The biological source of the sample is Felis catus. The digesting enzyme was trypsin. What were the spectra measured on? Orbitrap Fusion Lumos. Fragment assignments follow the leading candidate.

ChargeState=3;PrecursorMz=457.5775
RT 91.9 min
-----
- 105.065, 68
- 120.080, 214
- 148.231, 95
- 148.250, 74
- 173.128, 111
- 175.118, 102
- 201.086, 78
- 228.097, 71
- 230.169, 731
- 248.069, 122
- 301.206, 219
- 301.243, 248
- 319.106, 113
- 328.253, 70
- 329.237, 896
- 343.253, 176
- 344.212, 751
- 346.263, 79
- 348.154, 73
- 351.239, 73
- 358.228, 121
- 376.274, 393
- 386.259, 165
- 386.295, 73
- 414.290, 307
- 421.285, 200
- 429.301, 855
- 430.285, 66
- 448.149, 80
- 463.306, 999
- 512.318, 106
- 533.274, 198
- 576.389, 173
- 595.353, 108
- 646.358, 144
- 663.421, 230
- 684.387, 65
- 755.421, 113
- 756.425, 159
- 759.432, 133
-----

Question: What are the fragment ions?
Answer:
y2: 463.31
cleaved tag: 230.17
y1: 376.27
y4: 663.42
imm F: 120.08
y3: 576.39
b2: 248.07
b3: 319.11
b4: 448.15
internal AEF: 348.15

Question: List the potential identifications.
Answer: SC[Carbamidomethyl]AEFLSLSK[TMT6plex]
Assignment confidence: 99%

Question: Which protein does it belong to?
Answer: ATP synthase subunit d, mitochondrial (ATP5PD, A0ABI8AKQ6), residues 100 to 109.

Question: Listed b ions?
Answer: b2, b3 and b4.

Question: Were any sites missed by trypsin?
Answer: Zero missed sites.